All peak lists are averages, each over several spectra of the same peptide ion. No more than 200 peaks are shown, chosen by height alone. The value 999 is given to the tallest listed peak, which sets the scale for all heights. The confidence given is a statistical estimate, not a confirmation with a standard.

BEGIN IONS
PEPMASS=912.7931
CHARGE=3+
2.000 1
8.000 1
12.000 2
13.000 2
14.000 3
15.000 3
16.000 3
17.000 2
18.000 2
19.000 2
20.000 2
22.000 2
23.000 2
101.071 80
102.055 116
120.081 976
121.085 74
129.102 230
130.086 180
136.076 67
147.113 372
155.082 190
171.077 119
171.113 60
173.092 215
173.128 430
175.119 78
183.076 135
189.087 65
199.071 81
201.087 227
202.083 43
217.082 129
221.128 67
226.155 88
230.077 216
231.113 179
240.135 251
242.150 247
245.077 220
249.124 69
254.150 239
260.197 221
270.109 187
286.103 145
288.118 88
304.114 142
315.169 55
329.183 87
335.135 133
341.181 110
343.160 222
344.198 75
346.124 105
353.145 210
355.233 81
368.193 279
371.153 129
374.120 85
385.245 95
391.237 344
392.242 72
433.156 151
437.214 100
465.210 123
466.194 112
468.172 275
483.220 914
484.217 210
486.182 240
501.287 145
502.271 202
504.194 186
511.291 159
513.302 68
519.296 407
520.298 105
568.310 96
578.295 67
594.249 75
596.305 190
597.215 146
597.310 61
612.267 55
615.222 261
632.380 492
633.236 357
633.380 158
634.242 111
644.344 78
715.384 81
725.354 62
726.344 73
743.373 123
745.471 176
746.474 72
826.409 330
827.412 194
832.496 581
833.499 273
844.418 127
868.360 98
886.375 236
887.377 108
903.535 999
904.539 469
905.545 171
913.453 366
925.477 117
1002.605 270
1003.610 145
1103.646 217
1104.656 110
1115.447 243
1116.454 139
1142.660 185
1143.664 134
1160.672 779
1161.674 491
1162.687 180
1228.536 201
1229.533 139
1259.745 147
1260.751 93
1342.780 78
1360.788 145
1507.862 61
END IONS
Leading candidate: EASTDEPGVN[Deamidated]DLFTVGTVASILQMLK (prob. 99%)
Share of listed intensity explained: 67%; Protein: Lon protease (lon, P0A9M0); Position in protein: 57-82; Species: Escherichia coli
Matched peaks:
y8+ 903.54
imm F 120.08
y11+ 1160.67
y7+ 832.50
y5+ 632.38
y11+ isotope 1161.67
y8+ isotope 904.54
y4+ 519.30
y1+ 147.11
b6+ 633.24
y3+ 391.24
y7+ isotope 833.50
y9+ 1002.61
b6-H2O+ 615.22
internal-LQ 242.15
b5-H2O+ 486.18
internal-PGV 254.15
b9+ 886.38
y1-H2O+ 129.10
b2+ 201.09
y2+ 260.20
internal-DE 245.08
y10+ 1103.65
a2+ 173.09
y4-NH3+ 502.27
internal-PG 155.08
b3-H2O+ 270.11
b5+ 504.19
y11-H2O+ 1142.66
y1-NH3+ 130.09
y11+ 2nd isotope 1162.69
internal-FT-H2O 231.11
y6+ 745.47
y8+ 2nd isotope 905.55
y5+ isotope 633.38
internal-STDE 433.16
y12+ 1259.75
y9+ isotope 1003.61
y13+ 1360.79
y4-H2O+ 501.29
internal-STD-H2O 286.10
internal-STD 304.11
b2-H2O+ 183.08
y11-H2O+ isotope 1143.66
b4-H2O+ 371.15
internal-TD 217.08
internal-ST-H2O 171.08
a1+ 102.06
b6+ isotope 634.24
y10+ isotope 1104.66
b9+ isotope 887.38
internal-TDE 346.12
y4+ isotope 520.30
internal-ASIL 385.25
y12+ isotope 1260.75
b3+ 288.12
internal-GTVA 329.18
internal-ILQ 355.23
internal-TD-H2O 199.07
imm Q 101.07
y13-H2O+ 1342.78
imm F isotope 121.09
y6+ isotope 746.47
y3+ isotope 392.24
internal-FT 249.12
internal-FT-CO 221.13
internal-ST 189.09
y14+ 1507.86
internal-VA 171.11

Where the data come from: The sample was prepared from Escherichia coli. Fragmentation mode: HCD.